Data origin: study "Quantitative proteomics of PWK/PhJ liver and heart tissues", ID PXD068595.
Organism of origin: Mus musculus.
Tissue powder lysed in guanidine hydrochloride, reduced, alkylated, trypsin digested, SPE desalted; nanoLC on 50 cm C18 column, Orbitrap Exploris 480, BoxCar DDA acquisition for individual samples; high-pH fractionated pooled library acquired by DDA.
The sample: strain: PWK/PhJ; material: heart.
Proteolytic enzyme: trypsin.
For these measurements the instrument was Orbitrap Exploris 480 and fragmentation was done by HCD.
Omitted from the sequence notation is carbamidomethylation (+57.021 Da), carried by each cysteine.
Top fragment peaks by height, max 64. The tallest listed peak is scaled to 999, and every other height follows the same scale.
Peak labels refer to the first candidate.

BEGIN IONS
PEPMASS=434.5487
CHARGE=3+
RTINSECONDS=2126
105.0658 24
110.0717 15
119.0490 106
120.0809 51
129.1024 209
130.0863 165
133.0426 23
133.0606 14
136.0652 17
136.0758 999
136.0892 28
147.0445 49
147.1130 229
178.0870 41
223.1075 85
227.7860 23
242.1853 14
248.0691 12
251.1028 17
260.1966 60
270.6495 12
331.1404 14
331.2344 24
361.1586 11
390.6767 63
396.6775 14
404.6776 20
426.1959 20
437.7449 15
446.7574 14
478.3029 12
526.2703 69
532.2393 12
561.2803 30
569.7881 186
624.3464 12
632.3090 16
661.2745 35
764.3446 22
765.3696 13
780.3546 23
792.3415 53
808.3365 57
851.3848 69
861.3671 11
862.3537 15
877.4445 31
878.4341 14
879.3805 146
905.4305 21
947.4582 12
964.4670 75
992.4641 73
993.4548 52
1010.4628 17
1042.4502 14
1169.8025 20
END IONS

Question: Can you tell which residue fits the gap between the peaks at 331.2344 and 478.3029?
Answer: Subtraction gives 147.0685, which matches the residue mass of phenylalanine (F) (147.0684).

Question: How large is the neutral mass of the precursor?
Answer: Result 1300.624 Da; calc: (m/z − 1.00728) × 3.

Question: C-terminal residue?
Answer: K = lysine.

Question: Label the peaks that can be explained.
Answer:
147.1130,y1
260.1966,y2
331.2344,y3
478.3029,y4
526.2703,y8++
569.7881,y9++
251.1028,b2
1042.4502,b8
129.1024,y1-H2O
130.0863,y1-NH3
242.1853,y2-H2O
437.7449,y7-NH3++
561.2803,y9-NH3++
223.1075,a2
248.0691,SC internal
120.0809,immonium F
133.0426,immonium C(cam)
136.0758,immonium Y

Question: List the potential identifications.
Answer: YSCQREFALK
Confidence: secure

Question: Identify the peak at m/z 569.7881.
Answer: m/z 569.7881 is labelled y9++, which refers to the last 9 residues (SCQREFALK), charge 2+.

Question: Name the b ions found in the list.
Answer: b2 and b8.